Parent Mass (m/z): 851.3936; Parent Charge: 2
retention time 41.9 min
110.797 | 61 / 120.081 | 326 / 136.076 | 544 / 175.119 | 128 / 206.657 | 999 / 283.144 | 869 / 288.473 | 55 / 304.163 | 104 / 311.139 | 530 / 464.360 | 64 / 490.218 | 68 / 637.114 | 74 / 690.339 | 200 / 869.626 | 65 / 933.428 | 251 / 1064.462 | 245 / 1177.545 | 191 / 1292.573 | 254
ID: YFVDLMNESLGEER
Probability correct: 0.99
Other candidates: none in contention
Mass error: +0.6 ppm; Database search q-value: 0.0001; From protein: Uncharacterized protein (PFDSM3638_04585, A0A5C0XNS3); Location: 104-117; Taxon: Pyrococcus furiosus; Precursor neutral mass: 1700.773 Da; Order not shown by the fragments: Y1-F2, N7-E8, S9-L10, G11-E12
What each peak is:
y1 175.119
y2 304.163
y4 490.218
y6 690.339
y8 933.428
y9 1064.462
y10 1177.545
y11 1292.573
b2 311.139
a2 283.144
F immonium 120.081
Y immonium 136.076

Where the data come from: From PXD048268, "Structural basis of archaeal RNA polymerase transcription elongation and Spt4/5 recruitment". Species: Pyrococcus furiosus. Structure-function study of archaeal RNA polymerase and Spt4/5 in Pyrococcus furiosus. Affinity purification-mass spectrometry compared His-tagged RNA polymerase (rpoD-tagged strain) pulldowns with a His-tag-only control strain to identify interacting proteins, four replicates each. Enzyme used for proteolysis: trypsin. Data acquired on Q Exactive HF.